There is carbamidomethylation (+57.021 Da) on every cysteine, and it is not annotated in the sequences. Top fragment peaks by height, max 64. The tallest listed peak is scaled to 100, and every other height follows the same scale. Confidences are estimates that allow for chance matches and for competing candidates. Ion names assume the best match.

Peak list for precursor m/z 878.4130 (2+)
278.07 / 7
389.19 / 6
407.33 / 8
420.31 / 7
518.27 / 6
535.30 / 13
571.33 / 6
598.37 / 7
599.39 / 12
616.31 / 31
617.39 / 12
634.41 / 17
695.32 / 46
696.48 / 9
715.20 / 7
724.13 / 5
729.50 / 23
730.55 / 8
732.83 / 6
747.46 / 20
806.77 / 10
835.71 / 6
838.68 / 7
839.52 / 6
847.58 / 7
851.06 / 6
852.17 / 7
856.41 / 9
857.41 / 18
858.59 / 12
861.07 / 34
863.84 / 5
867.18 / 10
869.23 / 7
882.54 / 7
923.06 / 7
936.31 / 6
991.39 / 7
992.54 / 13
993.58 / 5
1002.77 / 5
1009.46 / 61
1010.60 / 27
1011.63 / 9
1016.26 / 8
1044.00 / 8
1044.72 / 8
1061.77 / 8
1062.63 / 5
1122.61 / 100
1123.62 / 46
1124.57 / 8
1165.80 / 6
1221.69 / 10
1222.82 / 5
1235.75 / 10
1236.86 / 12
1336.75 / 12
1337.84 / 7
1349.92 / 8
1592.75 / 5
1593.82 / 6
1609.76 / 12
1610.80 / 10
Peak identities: 407.33: y3, 535.30: y4, 695.32: y5, 1009.46: y7, 1122.61: y8, 1235.75: y9, 1336.75: y10, 732.83: y11(2+), 806.77: y12(2+), 420.31: b4, 634.41: b6, 747.46: b7, 1061.77: b9, 1221.69: b10, 1609.76: b13, 389.19: y3-H2O, 518.27: y4-NH3, 991.39: y7-H2O, 992.54: y7-NH3, 1593.82: y12-H2O, 616.31: b6-H2O, 729.50: b7-H2O, 857.41: b8-H2O, 1044.72: b9-NH3, 1592.75: b13-NH3, 847.58: a8, 696.48: y5+i, 730.55: b7-H2O+i, 858.59: b8-H2O+i, 993.58: y7-NH3+i, 1010.60: y7+i, 1062.63: b9+i, 1123.62: y8+i, 1222.82: b10+i, 1337.84: y10+i, 1610.80: b13+i
Peptide call: GSFQTILQWCQEMK - 0.99
Elemental formula: C77H118N20O23S2; Precursor mass error: -0.3 ppm; Bond coverage: 10 of 13; Species: Trypanosoma brucei

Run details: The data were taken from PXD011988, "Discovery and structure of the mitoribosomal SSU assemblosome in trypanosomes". Derived from Trypanosoma brucei brucei TREU927. Affinity-purified small subunit assembly intermediate of the Trypanosoma brucei mitochondrial ribosome was analysed by LC-MS/MS to inventory mitoribosomal proteins and maturation factors. The inventory supported a cryo-EM structure. No comparison groups are designed. Sample details: strain: TREU927; material: affinity-purified mitoribosomal small subunit assembly intermediate. Digested with trypsin. Analysis was carried out on LTQ Orbitrap Elite. The fragment scans are low resolution (about ±0.5 m/z).